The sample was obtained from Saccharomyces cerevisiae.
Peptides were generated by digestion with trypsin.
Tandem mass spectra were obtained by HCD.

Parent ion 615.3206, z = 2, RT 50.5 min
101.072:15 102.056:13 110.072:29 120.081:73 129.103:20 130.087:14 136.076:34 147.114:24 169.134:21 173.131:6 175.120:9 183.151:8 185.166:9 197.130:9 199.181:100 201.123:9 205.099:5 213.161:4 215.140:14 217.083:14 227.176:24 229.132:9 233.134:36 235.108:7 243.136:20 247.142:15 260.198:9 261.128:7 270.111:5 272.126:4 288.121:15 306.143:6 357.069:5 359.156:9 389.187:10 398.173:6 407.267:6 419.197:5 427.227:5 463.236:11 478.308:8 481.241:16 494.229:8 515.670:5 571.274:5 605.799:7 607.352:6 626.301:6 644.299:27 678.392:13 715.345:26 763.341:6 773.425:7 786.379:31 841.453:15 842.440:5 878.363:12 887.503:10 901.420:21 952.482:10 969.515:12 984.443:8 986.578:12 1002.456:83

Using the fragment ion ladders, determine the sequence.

Taking the precursor at m/z 615.3206 with its charge of 2+, we get a neutral mass of 1228.627 Da.

We read the y series from the C-terminus, starting from water plus a proton (19.018):
y1 147.114: +128.096 = K
y2 260.198: +113.084 = L/I
y3 407.267: +147.069 = F
y4 478.308: +71.041 = A
y5 607.352: +129.044 = E
y6 678.392: +71.040 = A
y7 841.453: +163.061 = Y
y8 969.515: +128.062 = Q
What is left from the last y ion to MH+: 260.12 = possibly L/I + M(+15.99), or P + Y

b-ion series, N-terminus onward, starting at 1.007 (a proton):
b2 261.128: +260.121 = possibly L/I + M(+15.99), or P + Y
b3 389.187: +128.059 = Q

These steps get as far as <260.121>QYAEAFLK, leaving the gaps open. Any L could be I.

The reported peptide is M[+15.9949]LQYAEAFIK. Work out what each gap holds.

260.121 Da is M[+15.9949]L, whose residues add up to 260.119.
The whole peptide comes to 1228.616 Da, against 1228.627 measured.

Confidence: 0.99
Assignments: 147.114 -> y1, 260.198 -> y2, 407.267 -> y3, 478.308 -> y4, 607.352 -> y5, 678.392 -> y6, 841.453 -> y7, 969.515 -> y8, 261.128 -> b2, 389.187 -> b3, 129.103 -> y1-H2O, 130.087 -> y1-NH3, 952.482 -> y8-NH3, 197.130 -> b2-CH4SO, 233.134 -> a2, 272.126 -> int. AEA, 419.197 -> int. AEAF, 101.072 -> Q immonium, 102.056 -> E immonium, 120.081 -> F immonium, 136.076 -> Y immonium